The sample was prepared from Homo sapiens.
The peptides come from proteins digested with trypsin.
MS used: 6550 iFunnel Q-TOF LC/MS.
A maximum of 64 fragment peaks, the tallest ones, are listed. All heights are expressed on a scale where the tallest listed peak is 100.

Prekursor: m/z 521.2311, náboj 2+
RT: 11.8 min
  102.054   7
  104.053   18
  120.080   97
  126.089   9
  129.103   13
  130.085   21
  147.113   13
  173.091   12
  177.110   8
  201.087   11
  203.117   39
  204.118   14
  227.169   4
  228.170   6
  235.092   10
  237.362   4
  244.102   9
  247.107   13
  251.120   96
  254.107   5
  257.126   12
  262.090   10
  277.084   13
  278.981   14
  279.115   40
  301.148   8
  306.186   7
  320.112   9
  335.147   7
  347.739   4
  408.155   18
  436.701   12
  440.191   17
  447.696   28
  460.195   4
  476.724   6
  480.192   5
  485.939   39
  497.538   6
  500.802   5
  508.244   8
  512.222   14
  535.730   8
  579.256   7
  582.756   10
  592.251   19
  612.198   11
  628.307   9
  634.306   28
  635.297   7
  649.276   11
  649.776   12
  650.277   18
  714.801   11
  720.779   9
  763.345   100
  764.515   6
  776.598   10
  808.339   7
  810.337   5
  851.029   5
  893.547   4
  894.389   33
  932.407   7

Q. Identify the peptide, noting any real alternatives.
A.
1. FMEDTAAEK (near certain)

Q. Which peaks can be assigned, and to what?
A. y7 = 763.345, imm F = 120.080, a2 = 251.120, b2 = 279.115, y8 = 894.389, y8(2+) = 447.696, y6 = 634.306, y1-NH3 = 130.085, b3 = 408.155, imm M = 104.053, parent-H2O(2+) = 512.222, y1 = 147.113, y1-H2O = 129.103, internal-TA = 173.091, internal-AE = 201.087, imm E = 102.054

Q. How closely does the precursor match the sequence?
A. Calculation gives m/z 521.2315, hence an error of -0.8 ppm.